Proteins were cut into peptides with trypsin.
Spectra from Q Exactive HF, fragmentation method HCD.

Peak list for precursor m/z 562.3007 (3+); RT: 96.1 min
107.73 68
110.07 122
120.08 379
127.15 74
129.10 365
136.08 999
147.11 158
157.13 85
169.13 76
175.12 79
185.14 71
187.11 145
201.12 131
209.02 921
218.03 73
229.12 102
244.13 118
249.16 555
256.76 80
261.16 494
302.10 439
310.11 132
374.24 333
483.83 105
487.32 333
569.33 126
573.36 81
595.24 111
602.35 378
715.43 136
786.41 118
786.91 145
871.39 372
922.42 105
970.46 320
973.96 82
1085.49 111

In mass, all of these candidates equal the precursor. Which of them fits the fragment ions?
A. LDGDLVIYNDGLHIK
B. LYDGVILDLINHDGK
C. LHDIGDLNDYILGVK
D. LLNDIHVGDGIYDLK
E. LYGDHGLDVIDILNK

E - LYGDHGLDVIDILNK. Tally of matched b and y ions: 3 for A, 3 for B, 2 for C, 3 for D and 9 for E.

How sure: 99%
Ion assignments:
  147.11 y1 +K
  261.16 y2 +N
  374.24 y3 +L
  487.32 y4 +I
  602.35 y5 +D
  715.43 y6 +I
  786.41 y14^2+
  871.39 b8
  970.46 b9 +V
  129.10 y1-18
  244.13 y2-17
  249.16 a2
  201.12 int(LD-28)
  229.12 int(LD)
  310.11 int(GDH)
  110.07 imm. H
  136.08 imm. Y
  786.91 y14^2+ M+1